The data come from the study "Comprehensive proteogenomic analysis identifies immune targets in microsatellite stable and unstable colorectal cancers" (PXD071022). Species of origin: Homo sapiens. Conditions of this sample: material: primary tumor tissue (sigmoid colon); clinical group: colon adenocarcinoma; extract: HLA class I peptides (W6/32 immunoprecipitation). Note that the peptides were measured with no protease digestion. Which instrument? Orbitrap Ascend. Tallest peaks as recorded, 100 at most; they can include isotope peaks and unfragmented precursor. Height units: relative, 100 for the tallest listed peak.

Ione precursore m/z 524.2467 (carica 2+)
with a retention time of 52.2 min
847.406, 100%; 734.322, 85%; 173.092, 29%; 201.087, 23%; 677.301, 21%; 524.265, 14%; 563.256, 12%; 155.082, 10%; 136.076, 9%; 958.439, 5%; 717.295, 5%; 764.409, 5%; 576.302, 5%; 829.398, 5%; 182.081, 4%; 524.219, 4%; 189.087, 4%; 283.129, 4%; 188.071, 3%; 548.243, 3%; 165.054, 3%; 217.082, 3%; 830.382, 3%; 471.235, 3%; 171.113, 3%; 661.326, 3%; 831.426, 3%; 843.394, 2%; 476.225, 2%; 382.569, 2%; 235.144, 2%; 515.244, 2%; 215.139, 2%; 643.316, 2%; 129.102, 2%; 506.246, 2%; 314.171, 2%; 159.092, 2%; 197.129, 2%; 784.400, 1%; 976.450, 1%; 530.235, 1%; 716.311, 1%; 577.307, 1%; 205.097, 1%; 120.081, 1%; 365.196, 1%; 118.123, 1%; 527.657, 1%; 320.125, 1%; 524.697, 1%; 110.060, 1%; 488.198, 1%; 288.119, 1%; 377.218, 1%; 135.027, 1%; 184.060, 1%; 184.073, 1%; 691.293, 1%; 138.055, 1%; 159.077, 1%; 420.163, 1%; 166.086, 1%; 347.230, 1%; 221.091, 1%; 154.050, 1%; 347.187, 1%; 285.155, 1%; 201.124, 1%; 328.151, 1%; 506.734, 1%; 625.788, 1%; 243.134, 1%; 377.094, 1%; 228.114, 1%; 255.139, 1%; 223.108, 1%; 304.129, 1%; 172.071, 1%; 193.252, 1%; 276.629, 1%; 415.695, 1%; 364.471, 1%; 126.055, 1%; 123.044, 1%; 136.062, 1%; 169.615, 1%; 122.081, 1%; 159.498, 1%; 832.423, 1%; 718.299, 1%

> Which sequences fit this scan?
AELGNSRDW
Chance of being right: 99%

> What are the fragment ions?
Imm-W at 159.092, int. LG at 171.113, int. GN at 172.071, a2 at 173.092, b2 at 201.087, y1 at 205.097, int. EL-CO at 215.139, int. EL at 243.134, int. LGN at 285.155, b3 at 314.171, y2 at 320.125, y7-NH3^2 at 415.695, y3 at 476.225, parent-H2O^2 at 515.244, y4 at 563.256, y5 at 677.301, y6-H2O at 716.311, y6-NH3 at 717.295, y6-NH3 isotope at 718.299, y6 at 734.322, y7-H2O at 829.398, y7-NH3 at 830.382, b8 at 843.394, y7 at 847.406, y8-H2O at 958.439, y8 at 976.450

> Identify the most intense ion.
m/z 847.406 is labelled y7, which refers to the last 7 residues (LGNSRDW), charge 1+.

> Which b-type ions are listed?
b2, b3 and b8.

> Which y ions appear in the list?
y1, y2, y3, y4, y5, y6, y7 and y8.